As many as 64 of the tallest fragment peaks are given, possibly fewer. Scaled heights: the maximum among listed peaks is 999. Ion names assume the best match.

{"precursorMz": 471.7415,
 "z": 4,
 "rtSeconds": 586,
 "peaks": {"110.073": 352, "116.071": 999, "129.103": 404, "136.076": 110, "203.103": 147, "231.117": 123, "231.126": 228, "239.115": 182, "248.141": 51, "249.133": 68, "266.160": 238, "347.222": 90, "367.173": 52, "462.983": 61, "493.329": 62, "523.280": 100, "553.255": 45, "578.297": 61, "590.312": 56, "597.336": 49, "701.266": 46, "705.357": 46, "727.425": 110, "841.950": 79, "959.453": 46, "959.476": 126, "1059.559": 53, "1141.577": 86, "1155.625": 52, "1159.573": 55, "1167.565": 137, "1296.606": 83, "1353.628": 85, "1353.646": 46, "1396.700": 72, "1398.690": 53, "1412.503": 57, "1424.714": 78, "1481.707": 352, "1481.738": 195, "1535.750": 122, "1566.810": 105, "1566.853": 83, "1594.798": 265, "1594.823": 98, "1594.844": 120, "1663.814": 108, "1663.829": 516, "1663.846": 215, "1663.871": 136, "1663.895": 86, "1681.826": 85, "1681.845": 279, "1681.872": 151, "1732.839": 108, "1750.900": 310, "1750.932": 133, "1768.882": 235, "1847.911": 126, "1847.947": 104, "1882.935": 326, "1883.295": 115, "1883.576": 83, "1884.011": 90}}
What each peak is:
| m/z | ion |
|---|---|
| 110.073 | imm. H |
| 116.071 | y1+ |
| 136.076 | imm. Y |
| 203.103 | y2+ |
| 239.115 | int TH |
| 249.133 | b2-NH3+ |
| 266.160 | b2+ |
| 367.173 | int THQ |
| 493.329 | b4+ |
| 727.425 | b6+ |
| 959.476 | b8+ |
| 1141.577 | b10-H2O+ |
| 1424.714 | b12+ |
| 1481.738 | b13+ |
| 1594.823 | b14+ |
| 1663.829 | b15-H2O+ |
| 1681.845 | b15+ |
| 1768.882 | b16+ |
Possible sequences:
1. KHKVYACEVTHQGLSSP, 0.99
Modified residues: none
Molecular formula: C82H130N24O25S
Mass error: +0.5 ppm
Share of listed intensity explained: 42%
Bond coverage: 9 of 16
Neutral mass: 1882.937 Da
Residues whose order the peaks leave open: K1-H2, K3-V4, Y5-A6, C7-E8, V9-Q12

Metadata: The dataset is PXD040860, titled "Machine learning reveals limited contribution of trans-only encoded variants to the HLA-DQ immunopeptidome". Taxon: Homo sapiens. The sample: run type: fraction series; strain: IHW09090; material: HLA-homozygous B lymphoblastoid cells; medium: RPMI with 15% fetal bovine serum and sodium pyruvate; extract: HLA-DQ-bound peptides (SPVL3 antibody affinity eluate); fraction: RP-HPLC fraction 20. Enzyme: none (no digestion step). Measured on TripleTOF 5600.